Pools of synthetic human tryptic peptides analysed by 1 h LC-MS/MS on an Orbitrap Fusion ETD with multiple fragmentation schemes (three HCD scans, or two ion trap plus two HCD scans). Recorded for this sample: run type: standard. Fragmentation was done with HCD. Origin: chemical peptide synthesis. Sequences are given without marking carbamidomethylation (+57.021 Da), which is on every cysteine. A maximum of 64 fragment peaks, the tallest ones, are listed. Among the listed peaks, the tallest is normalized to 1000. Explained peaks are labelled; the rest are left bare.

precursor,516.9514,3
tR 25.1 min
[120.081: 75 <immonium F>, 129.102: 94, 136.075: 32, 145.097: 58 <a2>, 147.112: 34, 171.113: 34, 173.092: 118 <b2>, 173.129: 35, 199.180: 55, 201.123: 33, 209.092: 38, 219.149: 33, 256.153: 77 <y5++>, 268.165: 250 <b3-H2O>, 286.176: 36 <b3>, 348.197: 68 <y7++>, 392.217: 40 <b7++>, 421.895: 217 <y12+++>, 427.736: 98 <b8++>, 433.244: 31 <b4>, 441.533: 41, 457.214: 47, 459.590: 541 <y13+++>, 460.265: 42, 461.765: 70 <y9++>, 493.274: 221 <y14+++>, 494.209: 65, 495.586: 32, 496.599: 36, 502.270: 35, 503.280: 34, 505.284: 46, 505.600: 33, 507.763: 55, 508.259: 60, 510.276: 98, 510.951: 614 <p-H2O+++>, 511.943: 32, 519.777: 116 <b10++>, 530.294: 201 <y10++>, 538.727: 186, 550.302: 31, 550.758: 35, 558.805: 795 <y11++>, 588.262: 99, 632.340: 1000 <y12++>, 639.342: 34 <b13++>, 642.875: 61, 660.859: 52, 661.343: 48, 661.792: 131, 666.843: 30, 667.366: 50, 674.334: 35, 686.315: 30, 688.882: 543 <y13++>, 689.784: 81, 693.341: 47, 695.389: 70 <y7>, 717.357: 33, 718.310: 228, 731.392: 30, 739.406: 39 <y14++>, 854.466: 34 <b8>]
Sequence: ATLFGHRAPSPAAPR
Reliability: almost certain
Not ruled out: nothing close
Modifications: none
Chemical formula: C69H109N23O18
Calculated monoisotopic mass: 1547.8321 Da
Explained intensity: 70%
Bonds covered: 10 of 14
Measured neutral mass: 1547.832 Da
Order taken from the database: P9-S10, P11-A13, P14-R15